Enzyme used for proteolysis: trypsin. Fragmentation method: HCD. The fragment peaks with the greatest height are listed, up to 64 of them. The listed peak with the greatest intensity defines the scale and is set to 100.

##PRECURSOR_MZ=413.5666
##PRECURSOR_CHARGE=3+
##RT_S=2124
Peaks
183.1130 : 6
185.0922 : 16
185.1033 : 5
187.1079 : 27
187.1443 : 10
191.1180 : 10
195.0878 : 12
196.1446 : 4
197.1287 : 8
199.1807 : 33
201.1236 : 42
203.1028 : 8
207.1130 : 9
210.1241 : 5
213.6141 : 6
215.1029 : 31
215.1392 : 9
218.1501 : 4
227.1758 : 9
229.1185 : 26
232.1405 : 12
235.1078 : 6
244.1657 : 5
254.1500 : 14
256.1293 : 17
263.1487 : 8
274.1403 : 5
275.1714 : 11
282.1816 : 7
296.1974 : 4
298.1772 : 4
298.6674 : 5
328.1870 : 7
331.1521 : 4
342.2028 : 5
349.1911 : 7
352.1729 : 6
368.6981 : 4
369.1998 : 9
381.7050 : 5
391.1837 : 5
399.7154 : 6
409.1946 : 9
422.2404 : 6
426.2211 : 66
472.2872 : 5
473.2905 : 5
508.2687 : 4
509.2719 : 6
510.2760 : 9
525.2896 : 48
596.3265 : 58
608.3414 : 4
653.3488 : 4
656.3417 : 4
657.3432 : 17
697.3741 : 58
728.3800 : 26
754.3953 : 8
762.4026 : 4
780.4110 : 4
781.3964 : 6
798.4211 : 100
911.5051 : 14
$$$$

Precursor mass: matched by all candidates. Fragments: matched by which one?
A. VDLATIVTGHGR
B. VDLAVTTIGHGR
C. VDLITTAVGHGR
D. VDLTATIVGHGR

Choose C, VDLITTAVGHGR. b and y ions matched: 8 for A, 8 for B, 16 for C and 10 for D.

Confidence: 99%
Peak assignments:
185.0922: internal TT-H2O
185.1033: y3²⁺
187.1079: a2
187.1443: internal IT-CO
195.0878: internal GH
197.1287: internal IT-H2O
199.1807: internal LI-CO
201.1236: internal DL-CO
203.1028: internal TT
213.6141: y4²⁺
215.1029: b2
215.1392: internal IT
227.1758: internal LI
229.1185: internal DL
232.1405: y2
256.1293: internal TTA-H2O
263.1487: y5²⁺
274.1403: internal TTA
298.6674: y6²⁺
328.1870: b3
342.2028: y10³⁺
349.1911: y7²⁺
352.1729: y3-NH3
369.1998: y3
399.7154: y8²⁺
409.1946: y4-NH3
426.2211: y4
525.2896: y5
596.3265: y6
697.3741: y7
780.4110: y8-H2O
781.3964: y8-NH3
798.4211: y8
911.5051: y9